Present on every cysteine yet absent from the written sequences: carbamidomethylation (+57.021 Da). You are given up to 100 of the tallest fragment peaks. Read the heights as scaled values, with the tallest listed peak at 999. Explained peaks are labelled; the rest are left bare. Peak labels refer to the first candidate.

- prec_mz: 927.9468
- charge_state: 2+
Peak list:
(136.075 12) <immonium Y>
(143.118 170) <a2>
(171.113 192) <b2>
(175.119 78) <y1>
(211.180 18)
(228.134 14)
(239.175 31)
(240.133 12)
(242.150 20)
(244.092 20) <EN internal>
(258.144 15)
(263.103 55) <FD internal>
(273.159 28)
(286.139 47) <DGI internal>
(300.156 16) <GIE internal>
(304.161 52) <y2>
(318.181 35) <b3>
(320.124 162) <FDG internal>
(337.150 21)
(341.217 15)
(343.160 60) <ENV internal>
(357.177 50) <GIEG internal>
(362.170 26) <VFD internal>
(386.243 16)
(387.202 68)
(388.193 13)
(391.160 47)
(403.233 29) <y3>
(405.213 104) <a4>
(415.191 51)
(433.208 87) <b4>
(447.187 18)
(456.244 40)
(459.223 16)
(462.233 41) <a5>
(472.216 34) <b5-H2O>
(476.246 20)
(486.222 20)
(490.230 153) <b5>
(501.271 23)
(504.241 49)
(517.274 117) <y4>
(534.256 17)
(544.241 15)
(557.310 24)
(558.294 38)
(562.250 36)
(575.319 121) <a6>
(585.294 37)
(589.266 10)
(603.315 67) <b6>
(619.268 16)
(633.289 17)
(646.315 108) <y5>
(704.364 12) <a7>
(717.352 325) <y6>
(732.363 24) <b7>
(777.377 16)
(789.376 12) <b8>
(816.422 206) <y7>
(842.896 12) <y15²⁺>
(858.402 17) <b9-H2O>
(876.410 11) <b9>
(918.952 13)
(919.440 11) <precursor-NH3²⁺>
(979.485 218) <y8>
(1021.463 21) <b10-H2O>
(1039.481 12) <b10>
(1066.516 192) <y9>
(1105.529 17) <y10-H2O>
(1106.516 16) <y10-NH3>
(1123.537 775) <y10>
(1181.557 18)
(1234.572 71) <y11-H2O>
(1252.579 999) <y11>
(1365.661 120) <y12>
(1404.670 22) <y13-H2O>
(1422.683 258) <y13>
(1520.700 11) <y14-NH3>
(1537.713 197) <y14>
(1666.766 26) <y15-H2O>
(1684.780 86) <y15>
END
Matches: {"AVFDGIEGSYVAENVER": "confident"}
Formula: C81H123N21O29
Backbone bonds with an ion: 15 of 16
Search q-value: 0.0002
Observed mass: 1853.879 Da

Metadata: Species of origin: Arabidopsis thaliana. Sample conditions: strain: Col-0; material: root; treatment: biotin 150 µM, 1 h; extract: streptavidin pull-down of biotinylated proteins. The digestion used trypsin. MS instrument: Q Exactive HF. Note that fragments of known charge are reported as if singly charged.